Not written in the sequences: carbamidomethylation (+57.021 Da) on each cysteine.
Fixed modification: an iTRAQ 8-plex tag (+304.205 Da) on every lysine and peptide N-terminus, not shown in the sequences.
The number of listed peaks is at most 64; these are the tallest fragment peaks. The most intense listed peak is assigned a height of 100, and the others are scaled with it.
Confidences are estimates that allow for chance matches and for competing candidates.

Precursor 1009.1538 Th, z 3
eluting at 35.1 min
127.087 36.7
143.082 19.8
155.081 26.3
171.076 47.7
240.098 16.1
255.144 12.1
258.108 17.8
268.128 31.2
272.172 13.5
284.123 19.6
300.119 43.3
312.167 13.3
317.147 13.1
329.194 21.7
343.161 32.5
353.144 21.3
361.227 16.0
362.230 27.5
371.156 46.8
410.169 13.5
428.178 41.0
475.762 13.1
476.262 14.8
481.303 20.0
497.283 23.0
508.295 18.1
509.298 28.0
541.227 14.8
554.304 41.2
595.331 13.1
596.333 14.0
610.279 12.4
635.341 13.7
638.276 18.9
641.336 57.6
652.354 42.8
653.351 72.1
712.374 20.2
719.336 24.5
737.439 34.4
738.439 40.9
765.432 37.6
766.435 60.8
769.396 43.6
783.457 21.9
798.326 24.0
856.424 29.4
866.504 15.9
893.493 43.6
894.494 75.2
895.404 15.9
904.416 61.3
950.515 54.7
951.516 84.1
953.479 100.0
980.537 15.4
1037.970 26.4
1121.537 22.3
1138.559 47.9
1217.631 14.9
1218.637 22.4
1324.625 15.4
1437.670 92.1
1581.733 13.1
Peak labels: 272.172 y2 | 329.194 y3 | 497.283 y5 | 554.304 y6 | 641.336 y7 | 712.374 y8 | 769.396 y9 | 856.424 y10 | 953.479 y11 | 1138.559 y13 | 1324.625 y15 | 1437.670 y16 | 719.336 y16++ | 1581.733 y18 | 904.416 y20++ | 1037.970 y23++ | 362.230 b1 | 509.298 b2 | 596.333 b3 | 653.351 b4 | 766.435 b5 | 894.494 b6 | 951.516 b7 | 1218.637 b10 | 255.144 y2-NH3 | 312.167 y3-NH3 | 1121.537 y13-NH3 | 895.404 y20-H2O++ | 635.341 b4-H2O | 481.303 a2 | 738.439 a5 | 866.504 a6 | 127.087 int GP-CO | 143.082 int P(+15.99)G-CO | 155.081 int GP | 171.076 int P(+15.99)G | 240.098 int EQ-H2O | 258.108 int EQ | 268.128 int GPP(+15.99) | 284.123 int P(+15.99)GP(+15.99) | 300.119 int P(+15.99)GE | 371.156 int P(+15.99)P(+15.99)GS | 428.178 int P(+15.99)GEQ | 541.227 int P(+15.99)GP(+15.99)P(+15.99)GS
Assignment: GFSGLQGPP(+15.99)GP(+15.99)P(+15.99)GSP(+15.99)GEQGPSGASGPAGPR, more likely than not, 65%; alternatively GFSGLQGP(+15.99)PGP(+15.99)P(+15.99)GSP(+15.99)GEQGPSGASGPAGPR, less likely, 5%; alternatively anything else, less likely, 30%

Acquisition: The origin of the sample is Capra hircus. Proteolysis: trypsin. Acquisition was done on Q Exactive HF.